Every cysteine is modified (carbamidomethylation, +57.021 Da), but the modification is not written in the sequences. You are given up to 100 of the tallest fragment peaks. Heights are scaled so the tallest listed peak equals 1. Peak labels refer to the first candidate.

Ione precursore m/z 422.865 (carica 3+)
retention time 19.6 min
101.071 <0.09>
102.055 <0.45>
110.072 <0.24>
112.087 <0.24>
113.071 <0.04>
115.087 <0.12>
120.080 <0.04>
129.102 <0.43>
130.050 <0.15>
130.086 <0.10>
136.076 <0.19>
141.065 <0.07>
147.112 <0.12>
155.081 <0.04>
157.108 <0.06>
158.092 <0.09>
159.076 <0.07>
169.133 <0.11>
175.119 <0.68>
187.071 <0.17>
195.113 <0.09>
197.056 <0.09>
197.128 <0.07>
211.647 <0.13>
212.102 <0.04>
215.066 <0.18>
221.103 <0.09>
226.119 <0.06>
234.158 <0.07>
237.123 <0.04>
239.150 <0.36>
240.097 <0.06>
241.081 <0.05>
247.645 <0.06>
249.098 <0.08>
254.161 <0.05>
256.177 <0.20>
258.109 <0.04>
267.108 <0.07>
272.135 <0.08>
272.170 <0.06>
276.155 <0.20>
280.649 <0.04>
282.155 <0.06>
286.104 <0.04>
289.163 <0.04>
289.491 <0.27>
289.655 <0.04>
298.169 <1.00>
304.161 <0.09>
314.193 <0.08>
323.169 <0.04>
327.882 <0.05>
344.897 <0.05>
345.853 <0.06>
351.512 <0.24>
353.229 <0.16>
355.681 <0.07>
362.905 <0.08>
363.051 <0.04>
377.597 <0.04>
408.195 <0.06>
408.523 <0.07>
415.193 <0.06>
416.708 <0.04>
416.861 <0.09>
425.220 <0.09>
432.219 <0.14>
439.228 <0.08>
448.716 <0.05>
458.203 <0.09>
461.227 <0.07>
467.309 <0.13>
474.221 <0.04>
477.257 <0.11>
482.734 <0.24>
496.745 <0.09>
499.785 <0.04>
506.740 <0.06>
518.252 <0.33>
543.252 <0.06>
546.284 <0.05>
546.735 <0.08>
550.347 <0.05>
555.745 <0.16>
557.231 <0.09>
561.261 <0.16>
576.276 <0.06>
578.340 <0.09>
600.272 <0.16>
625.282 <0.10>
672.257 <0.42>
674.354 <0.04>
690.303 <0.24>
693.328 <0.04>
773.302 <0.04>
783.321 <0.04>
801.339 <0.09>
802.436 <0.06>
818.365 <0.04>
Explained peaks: 175.119 (y1+), 247.645 (y3++), 298.169 (y4++), 355.681 (y5++), 351.512 (y8+++), 215.066 (b2+), 286.104 (b3+), 557.231 (b5+), 672.257 (b6+), 773.302 (b7+), 546.735 (b9++), 157.108 (y1-H2O+), 158.092 (y1-NH3+), 314.193 (y2-NH3+), 477.257 (y3-NH3+), 289.163 (y4-H2O++), 289.655 (y4-NH3++), 693.328 (y5-NH3+), 425.220 (y6-NH3++), 482.734 (y7-NH3++), 518.252 (y8-NH3++), 197.056 (b2-H2O+), 187.071 (a2+), 258.109 (a3+), 416.861 (p-H2O+++), 102.055 (imm E), 112.087 (imm R-NH3), 136.076 (imm Y)
Match: [+27.9949]-GEADRDTYRR
Probability: 75%
Next best: something else, probability 25%

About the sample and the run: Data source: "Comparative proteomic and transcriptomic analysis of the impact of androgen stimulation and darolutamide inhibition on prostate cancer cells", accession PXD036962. Taxon: Homo sapiens. Sample details: strain: VCaP; material: prostate cancer cell line. Proteins were cut into peptides with trypsin. How were the spectra acquired? On Q Exactive Plus, using HCD.